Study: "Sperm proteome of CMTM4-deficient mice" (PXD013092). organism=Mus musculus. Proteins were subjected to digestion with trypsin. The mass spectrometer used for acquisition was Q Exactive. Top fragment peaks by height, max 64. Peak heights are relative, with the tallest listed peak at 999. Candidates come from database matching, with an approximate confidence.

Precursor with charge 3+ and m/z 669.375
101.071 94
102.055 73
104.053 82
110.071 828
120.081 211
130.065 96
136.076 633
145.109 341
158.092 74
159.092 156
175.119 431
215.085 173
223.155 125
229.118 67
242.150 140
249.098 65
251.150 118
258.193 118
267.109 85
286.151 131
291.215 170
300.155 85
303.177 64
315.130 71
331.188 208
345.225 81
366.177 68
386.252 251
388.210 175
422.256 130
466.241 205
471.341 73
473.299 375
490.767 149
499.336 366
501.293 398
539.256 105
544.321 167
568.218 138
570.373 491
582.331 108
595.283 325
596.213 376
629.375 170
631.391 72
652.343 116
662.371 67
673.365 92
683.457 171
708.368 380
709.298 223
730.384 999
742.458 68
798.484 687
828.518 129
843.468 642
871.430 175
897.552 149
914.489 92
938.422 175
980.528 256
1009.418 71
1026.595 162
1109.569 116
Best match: (itraq4)-LQLALDVEHLGEQIQR, almost certain
PTMs: an iTRAQ 4-plex tag on the N-terminus
Elemental formula: C85[13C]3H148N25[15N]O27
Calculated monoisotopic mass: 2005.1078 Da
Source protein: Conserved oligomeric Golgi complex subunit 2 (Cog2, Q921L5)
Protein positions: 686-701
Organism: Mus musculus
Neutral mass: 2005.103 Da
Order taken from the database: Q13-I14
Peaks accounted for: 730.384 = y6, 110.071 = imm(H), 798.484 = b6, 843.468 = y7, 570.373 = b4, 175.119 = y1, 499.336 = b3, 145.109 = whole tag, 980.528 = y8, 386.252 = b2, 683.457 = b5, 544.321 = y4, 1026.595 = b8, 897.552 = b7, 490.767 = y8^2+, 242.150 = int(QL), 286.151 = y2-NH3, 223.155 = int(HL-CO), 258.193 = b1, 251.150 = int(HL), 1109.569 = y9, 582.331 = b9^2+, 101.071 = imm(Q), 673.365 = y5, 300.155 = int(ALD), 267.109 = int(EH), 158.092 = y1-NH3, 102.055 = imm(E), 471.341 = a3, 315.130 = int(GEQ), 366.177 = int(VEH), 229.118 = int(LD), 249.098 = int(EH-H2O), 303.177 = y2